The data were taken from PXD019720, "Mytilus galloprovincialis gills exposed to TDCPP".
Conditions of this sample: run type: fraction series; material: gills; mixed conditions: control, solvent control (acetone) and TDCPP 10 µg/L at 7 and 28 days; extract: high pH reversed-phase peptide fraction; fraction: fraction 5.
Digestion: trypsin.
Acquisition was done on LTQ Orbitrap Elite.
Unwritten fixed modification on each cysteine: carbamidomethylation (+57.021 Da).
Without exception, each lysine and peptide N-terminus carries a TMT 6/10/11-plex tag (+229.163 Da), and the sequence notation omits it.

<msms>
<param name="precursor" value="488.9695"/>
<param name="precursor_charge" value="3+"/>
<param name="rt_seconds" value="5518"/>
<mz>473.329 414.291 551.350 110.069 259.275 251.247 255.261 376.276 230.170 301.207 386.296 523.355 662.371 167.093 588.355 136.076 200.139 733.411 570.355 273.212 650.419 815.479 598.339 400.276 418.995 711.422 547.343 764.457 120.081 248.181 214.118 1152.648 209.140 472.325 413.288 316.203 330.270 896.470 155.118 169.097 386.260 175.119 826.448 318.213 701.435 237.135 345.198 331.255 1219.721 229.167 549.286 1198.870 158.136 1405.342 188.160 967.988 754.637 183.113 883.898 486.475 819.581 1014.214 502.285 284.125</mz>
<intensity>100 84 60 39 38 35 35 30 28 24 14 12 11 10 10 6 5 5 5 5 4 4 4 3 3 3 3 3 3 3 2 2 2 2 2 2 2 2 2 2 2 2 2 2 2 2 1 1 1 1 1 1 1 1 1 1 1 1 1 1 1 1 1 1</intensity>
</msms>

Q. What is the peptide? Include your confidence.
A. AIHVNIDPK [0.99]

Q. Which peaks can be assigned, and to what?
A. 376.276 y(1) | 473.329 y(2) | 588.355 y(3) | 701.435 y(4) | 815.479 y(5) | 301.207 b(1) | 414.291 b(2) | 551.350 b(3) | 650.419 b(4) | 764.457 b(5) | 273.212 a(1) | 386.296 a(2) | 523.355 a(3) | 209.140 HV-CO internal | 214.118 VN internal | 237.135 HV internal | 110.069 H immonium | 230.170 whole tag

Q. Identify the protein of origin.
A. Electron transfer flavoprotein subunit beta (MGAL_10B014513, A0A8B6FWX7), residues 179 to 187.

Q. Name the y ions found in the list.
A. y1, y2, y3, y4 and y5.

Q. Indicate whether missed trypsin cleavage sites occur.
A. No site was missed.

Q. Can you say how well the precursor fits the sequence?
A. Against the calculated m/z of 488.9695, the error is +0.1 ppm.